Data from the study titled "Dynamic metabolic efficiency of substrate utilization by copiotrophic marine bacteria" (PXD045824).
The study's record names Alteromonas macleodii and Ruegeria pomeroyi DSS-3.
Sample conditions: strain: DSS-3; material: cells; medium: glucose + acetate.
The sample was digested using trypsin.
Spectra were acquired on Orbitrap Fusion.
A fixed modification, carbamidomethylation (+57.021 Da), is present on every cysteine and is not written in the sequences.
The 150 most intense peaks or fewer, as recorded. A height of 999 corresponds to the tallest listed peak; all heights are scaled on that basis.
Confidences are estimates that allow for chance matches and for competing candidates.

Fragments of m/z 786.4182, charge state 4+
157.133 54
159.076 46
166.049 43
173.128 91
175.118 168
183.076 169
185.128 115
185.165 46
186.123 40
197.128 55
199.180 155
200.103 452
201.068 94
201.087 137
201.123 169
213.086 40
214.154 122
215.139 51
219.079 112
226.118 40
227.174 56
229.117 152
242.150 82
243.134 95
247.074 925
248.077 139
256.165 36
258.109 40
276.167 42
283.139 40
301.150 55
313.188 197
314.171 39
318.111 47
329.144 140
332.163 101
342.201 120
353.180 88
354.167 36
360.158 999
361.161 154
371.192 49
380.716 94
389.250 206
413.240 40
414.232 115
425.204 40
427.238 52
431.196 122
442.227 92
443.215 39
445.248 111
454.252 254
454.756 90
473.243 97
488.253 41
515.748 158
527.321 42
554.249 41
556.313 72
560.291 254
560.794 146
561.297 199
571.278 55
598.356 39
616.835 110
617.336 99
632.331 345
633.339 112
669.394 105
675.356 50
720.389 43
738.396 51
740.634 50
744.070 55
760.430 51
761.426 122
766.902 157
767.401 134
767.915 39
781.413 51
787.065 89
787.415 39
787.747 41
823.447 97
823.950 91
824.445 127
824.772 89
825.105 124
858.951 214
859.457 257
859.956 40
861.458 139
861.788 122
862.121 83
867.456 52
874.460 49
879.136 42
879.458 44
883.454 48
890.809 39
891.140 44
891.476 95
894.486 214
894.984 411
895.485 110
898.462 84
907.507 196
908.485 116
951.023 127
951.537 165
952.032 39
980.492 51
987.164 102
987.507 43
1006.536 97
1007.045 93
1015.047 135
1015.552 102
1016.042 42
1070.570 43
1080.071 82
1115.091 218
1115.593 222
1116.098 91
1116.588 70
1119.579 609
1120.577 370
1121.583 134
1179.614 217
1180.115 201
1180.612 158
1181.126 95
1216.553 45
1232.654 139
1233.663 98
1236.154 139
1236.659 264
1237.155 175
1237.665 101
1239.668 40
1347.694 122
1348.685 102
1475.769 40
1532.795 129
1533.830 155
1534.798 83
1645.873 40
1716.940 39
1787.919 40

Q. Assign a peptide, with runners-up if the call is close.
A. MDLIAQLEAEQIAALGKDIPDFKAGDTIR (confidence 99%)

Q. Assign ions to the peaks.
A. 175.118 [y1] | 389.250 [y3] | 632.331 [y6] | 760.430 [y7] | 380.716 [y7(2+)] | 907.507 [y8] | 454.252 [y8(2+)] | 1119.579 [y10] | 560.291 [y10(2+)] | 1232.654 [y11] | 616.835 [y11(2+)] | 1347.694 [y12] | 1475.769 [y13] | 738.396 [y13(2+)] | 1532.795 [y14] | 766.902 [y14(2+)] | 1645.873 [y15] | 823.447 [y15(2+)] | 1716.940 [y16] | 858.951 [y16(2+)] | 894.486 [y17(2+)] | 951.023 [y18(2+)] | 1015.047 [y19(2+)] | 1115.091 [y21(2+)] | 1179.614 [y22(2+)] | 1236.154 [y23(2+)] | 824.445 [y23(3+)] | 890.809 [y25(3+)] | 247.074 [b2] | 360.158 [b3] | 473.243 [b4] | 861.458 [b24(3+)] | 186.123 [y3-H2O(2+)] | 445.248 [y8-H2O(2+)] | 1006.536 [y19-NH3(2+)] | 1070.570 [y20-H2O(2+)] | 219.079 [a2] | 332.163 [a3] | 157.133 [internal IA-CO] | 183.076 [internal EA-H2O] | 185.128 [internal IA] | 197.128 [internal TI-H2O] | 199.180 [internal LI-CO] | 200.103 [internal AQ] | 201.087 [internal EA] | 201.123 [internal DL-CO] | 213.086 [internal PD] | 214.154 [internal QL-CO] | 215.139 [internal TI] | 227.174 [internal LI] | 229.117 [internal DL] | 242.150 [internal QL] | 243.134 [internal LE] | 256.165 [internal IAA] | 258.109 [internal EQ] | 276.167 [internal FK] | 301.150 [internal GKD] | 313.188 [internal IAQ] | 314.171 [internal LEA] | 329.144 [internal AEQ] | 342.201 [internal DLI] | 353.180 [internal QLE-H2O] | 371.192 [internal QLE] | 413.240 [internal DLIA] | 414.232 [internal LGKD] | 442.227 [internal AQLE] | 443.215 [internal LEAE] | 248.077 [b2+i] | 361.161 [b3+i] | 454.756 [y8(2+)+i] | 560.794 [y10(2+)+i] | 561.297 [y10(2+)+2i] | 617.336 [y11(2+)+i] | 633.339 [y6+i] | 767.401 [y14(2+)+i] | 823.950 [y15(2+)+i] | 824.772 [y23(3+)+i] | 825.105 [y23(3+)+2i] | 859.457 [y16(2+)+i] | 859.956 [y16(2+)+2i] | 861.788 [b24(3+)+i] | 862.121 [b24(3+)+2i] | 891.140 [y25(3+)+i] | 891.476 [y25(3+)+2i] | 894.984 [y17(2+)+i] | 895.485 [y17(2+)+2i] | 1007.045 [y19-NH3(2+)+i] | 1015.552 [y19(2+)+i] | 1115.593 [y21(2+)+i] | 1116.098 [y21(2+)+2i] | 1120.577 [y10+i] | 1121.583 [y10+2i] | 1180.115 [y22(2+)+i] | 1180.612 [y22(2+)+2i] | 1233.663 [y11+i] | 1236.659 [y23(2+)+i] | 1237.155 [y23(2+)+2i] | 1237.665 [y23(2+)+3i]

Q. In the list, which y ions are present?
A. y1, y3, y6, y7, y8, y10, y11, y12, y13, y14, y15, y16, y17, y18, y19, y21, y22, y23 and y25.

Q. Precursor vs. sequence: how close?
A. Error in ppm: +1.8 (calculated m/z 786.4168).

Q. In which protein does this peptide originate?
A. Large ribosomal subunit protein bL19 (rplS, Q5LNE8, Ruegeria pomeroyi), residues 1 to 29.